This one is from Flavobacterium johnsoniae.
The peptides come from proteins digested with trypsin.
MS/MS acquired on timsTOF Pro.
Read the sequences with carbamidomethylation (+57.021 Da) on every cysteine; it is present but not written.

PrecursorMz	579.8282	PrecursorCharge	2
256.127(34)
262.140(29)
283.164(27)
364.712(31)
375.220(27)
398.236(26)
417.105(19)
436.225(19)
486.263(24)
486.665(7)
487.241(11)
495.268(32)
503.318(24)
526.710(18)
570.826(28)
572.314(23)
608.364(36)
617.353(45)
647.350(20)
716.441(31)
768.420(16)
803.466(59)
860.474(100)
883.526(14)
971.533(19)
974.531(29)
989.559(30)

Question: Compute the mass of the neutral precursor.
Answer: It is 1157.642 Da, since (m/z − 1.00728) × 2 gives that value.

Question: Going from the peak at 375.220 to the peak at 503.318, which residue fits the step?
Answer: The difference is 128.098, which corresponds to lysine (K), residue mass 128.095.

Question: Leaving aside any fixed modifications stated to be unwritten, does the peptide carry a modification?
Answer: The answer is no.

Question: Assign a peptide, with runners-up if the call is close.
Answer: GLQGSVNKIDK
P(correct): 99%

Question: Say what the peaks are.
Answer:
| m/z | ion |
|---|---|
| 262.140 | y2 |
| 375.220 | y3 |
| 486.263 | y9-NH3^2+ |
| 503.318 | y4 |
| 570.826 | precursor-H2O^2+ |
| 617.353 | y5 |
| 716.441 | y6 |
| 803.466 | y7 |
| 860.474 | y8 |
| 971.533 | y9-NH3 |

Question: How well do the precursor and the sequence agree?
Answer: We calculate m/z 579.8275, so the error is +1.2 ppm.

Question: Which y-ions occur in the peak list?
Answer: y2, y3, y4, y5, y6, y7 and y8.

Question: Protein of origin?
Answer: Thrombospondin type 3 repeat-containing protein (SAMN05444388_109118, A0A1M5S404), residues 86 to 96; the same sequence is also encoded elsewhere (other genes: 1).